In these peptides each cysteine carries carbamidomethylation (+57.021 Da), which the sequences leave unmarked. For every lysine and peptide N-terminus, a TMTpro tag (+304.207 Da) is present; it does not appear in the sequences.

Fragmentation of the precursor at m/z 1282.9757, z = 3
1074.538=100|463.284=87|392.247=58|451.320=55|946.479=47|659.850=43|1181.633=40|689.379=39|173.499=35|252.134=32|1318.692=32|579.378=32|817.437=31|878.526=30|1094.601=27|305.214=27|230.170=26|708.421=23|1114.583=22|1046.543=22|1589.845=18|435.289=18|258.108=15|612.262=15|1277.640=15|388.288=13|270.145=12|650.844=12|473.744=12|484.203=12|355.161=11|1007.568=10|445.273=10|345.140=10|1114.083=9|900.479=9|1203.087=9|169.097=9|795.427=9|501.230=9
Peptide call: SAPEQEQPATVSQEEDQVSAIHSSEGLEQK
Confidence: near certain
Chemical formula: C149[13C]14H262N40[15N]4O62 | Theoretical neutral mass: 3845.9052 Da | Error: +0.0 ppm | Bonds covered: 16 of 29 | Observed mass: 3845.905 Da
Fragment matches: int AP at 169.10 | int PAT-H2O at 252.13 | int EQ at 258.11 | int PAT at 270.15 | intact tag at 305.21 | int SQE at 345.14 | int PEQ at 355.16 | b1 at 392.25 | a2 at 435.29 | b2-H2O at 445.27 | y1 at 451.32 | b2 at 463.28 | int PEQE at 484.20 | y2 at 579.38 | int PEQEQ at 612.26 | y9-H2O^2 at 650.84 | y9^2 at 659.85 | b4 at 689.38 | y3 at 708.42 | y12^2 at 795.43 | b5 at 817.44 | y5 at 878.53 | y14-NH3^2 at 900.48 | b6 at 946.48 | y6 at 1007.57 | a7 at 1046.54 | b7 at 1074.54 | y7 at 1094.60 | y8 at 1181.63 | y19^2 at 1203.09 | y9 at 1318.69 | y12 at 1589.85

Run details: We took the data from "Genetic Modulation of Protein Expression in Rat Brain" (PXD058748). Organism: Rattus norvegicus. Sample details: material: whole brain. Peptides were generated by digestion with trypsin. Note that the data were acquired on Orbitrap Fusion with HCD fragmentation.